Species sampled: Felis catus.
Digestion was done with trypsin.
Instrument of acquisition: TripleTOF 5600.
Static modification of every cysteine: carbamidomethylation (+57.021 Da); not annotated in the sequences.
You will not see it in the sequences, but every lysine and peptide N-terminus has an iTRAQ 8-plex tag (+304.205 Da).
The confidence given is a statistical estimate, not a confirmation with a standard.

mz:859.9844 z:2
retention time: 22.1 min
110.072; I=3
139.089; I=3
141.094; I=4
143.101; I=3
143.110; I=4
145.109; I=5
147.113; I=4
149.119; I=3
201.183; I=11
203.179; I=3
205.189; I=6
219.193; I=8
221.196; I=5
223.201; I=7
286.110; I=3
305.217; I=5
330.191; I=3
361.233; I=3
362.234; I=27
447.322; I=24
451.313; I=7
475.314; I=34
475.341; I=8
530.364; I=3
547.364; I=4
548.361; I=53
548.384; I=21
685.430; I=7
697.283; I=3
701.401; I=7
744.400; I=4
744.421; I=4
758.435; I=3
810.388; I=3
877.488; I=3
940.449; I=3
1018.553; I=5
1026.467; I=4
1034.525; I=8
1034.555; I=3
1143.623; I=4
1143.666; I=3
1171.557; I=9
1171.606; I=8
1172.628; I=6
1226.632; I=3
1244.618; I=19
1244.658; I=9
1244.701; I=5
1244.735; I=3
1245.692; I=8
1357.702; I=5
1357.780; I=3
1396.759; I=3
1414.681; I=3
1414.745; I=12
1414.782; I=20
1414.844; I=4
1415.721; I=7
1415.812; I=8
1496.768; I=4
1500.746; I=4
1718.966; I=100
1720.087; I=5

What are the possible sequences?
GLPEGFEHPK
Confidence: almost certain

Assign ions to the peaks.
110.072 -> imm. H, 362.234 -> b1, 447.322 -> a2, 451.313 -> y1, 475.314 -> b2, 548.361 -> y2, 685.430 -> y3, 701.401 -> b4, 758.435 -> b5, 1018.553 -> y6, 1034.555 -> b7, 1171.606 -> b8, 1226.632 -> y8-H2O, 1244.658 -> y8, 1718.966 -> p

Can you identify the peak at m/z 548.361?
m/z 548.361 is due to y2, that is, the last 2 residues (PK), charge 1+.